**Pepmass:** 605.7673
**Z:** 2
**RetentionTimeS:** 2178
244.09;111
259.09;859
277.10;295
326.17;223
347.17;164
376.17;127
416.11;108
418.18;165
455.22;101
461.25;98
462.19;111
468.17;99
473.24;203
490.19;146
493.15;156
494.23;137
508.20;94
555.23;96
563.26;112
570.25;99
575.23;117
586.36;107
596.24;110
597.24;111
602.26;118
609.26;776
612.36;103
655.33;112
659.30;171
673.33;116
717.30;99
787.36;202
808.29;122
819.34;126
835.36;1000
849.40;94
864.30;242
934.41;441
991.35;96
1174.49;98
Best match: FQAFDPEVEE
ID confidence: very high
Could also be: -
Formula: C55H75N11O20
Precursor error: +0.9 ppm
Intensity explained: 57%
Cleavages seen: 5 of 9
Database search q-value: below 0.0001
Measured neutral mass: 1209.520 Da
Specificity: one end was not made by the enzyme
Order not shown by the fragments: F1-A3, P6-E7
Peak annotations:
* 835.36 = b_7
* 259.09 = y_2-H2O
* 609.26 = b_5
* 934.41 = b_8
* 277.10 = y_2
* 326.17 = int PEV
* 347.17 = b_3
* 494.23 = b_4
* 376.17 = y_3
* 602.26 = y_5
* 462.19 = int QAFD
* 597.24 = parent-NH3 2+
* 717.30 = y_6

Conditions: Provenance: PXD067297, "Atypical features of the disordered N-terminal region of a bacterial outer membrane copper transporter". The sample is from Caulobacter vibrioides NA1000. Recorded for this sample: strain: NA1000; medium: PYE. The protein sample was treated with trypsin for digestion. MS used: timsTOF Pro.